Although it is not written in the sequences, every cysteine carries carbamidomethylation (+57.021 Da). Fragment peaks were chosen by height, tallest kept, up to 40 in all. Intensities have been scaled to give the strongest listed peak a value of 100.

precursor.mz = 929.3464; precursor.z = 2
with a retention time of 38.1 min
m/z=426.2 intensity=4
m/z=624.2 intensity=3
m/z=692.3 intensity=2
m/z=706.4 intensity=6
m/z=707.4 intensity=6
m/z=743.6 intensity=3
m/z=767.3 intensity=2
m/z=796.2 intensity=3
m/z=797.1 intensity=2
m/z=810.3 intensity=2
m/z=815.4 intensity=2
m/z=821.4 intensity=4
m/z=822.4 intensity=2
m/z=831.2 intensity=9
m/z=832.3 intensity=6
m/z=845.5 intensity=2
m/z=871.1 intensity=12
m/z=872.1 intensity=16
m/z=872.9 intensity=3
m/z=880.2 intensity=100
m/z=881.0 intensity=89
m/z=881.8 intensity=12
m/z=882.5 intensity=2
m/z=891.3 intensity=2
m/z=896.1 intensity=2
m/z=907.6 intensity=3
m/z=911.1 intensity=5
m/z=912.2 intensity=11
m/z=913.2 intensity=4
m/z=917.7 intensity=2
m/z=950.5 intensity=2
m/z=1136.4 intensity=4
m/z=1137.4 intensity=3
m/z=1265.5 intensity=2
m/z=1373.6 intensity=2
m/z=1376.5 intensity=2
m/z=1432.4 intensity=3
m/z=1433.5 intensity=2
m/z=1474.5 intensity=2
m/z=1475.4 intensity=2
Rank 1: PAAADS[+79.9663]EGEEEEEDTAK
Chance of being right: 0.99
PTMs: phosphorylation on S6; Monoisotopic mass: 1856.6837 Da; Intensity explained: 45%; Protein: ATP-binding cassette sub-family F member 1 (Abcf1, Q6P542); Position in protein: 189-205; Measured neutral mass: 1856.678 Da
Labelled peaks: 692.3 -> y(6); 821.4 -> y(7); 950.5 -> y(8); 1136.4 -> y(10); 1265.5 -> y(11); 1432.4 -> y(12); 845.5 -> y(15)(2+); 426.2 -> b(5); 796.2 -> y(15)-98(2+); 872.1 -> y(16)-18(2+); 624.2 -> b(7)-98; 810.3 -> b(9)-98; 880.2 -> p-98(2+); 822.4 -> y(7)+i; 1137.4 -> y(10)+i; 1433.5 -> y(12)+i

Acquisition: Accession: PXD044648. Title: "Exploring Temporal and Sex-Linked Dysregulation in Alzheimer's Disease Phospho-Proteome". Taxon: Mus musculus. Sample conditions: material: hippocampus; time: 9 months of age; extract: TiO2-enriched phosphopeptides. Protease used: trypsin. Instrument and fragmentation method: LTQ Orbitrap Elite, CID. Fragment m/z values are accurate only to about 0.5.